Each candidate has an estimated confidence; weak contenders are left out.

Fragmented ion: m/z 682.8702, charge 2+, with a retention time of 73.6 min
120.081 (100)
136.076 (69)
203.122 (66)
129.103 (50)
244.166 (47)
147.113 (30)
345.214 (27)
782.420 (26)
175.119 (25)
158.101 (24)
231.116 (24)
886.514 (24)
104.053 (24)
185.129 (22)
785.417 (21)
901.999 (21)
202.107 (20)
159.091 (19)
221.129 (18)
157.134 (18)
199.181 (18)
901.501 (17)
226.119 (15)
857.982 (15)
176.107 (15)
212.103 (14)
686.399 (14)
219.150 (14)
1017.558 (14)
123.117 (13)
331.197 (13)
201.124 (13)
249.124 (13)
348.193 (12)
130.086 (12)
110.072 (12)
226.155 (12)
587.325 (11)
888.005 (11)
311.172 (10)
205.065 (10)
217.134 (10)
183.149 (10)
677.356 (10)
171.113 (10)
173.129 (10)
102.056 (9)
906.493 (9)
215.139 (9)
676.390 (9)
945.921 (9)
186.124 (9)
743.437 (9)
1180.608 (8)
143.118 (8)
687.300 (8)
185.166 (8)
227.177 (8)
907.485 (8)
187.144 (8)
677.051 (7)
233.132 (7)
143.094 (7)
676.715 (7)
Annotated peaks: 104.053 imm M, 136.076 imm Y, 157.134 a2+, 175.119 y1+, 185.129 b2+, 348.193 b3+, 587.325 y5+, 686.399 y6+, 886.514 y8+, 1017.558 y9+, 1180.608 y10+
Match: LAYMSLVNQLGR, very strong, 99%
Formula: C60H101N17O17S; Error: -1.7 ppm; Bond coverage: 6 of 11; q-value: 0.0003; Measured neutral mass: 1363.726 Da

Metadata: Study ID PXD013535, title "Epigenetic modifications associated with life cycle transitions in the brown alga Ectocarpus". Sample: Ectocarpus siliculosus. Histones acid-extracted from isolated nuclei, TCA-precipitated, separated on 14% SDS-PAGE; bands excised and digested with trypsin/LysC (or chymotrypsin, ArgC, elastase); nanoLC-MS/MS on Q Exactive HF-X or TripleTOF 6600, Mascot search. Experimental condition: strain: Ec32; material: histones from isolated nuclei; extract: acid-extracted histones, SDS-PAGE gel band, protease digest. Protein digestion was performed with trypsin. Run on Q Exactive HF-X, fragmented with HCD.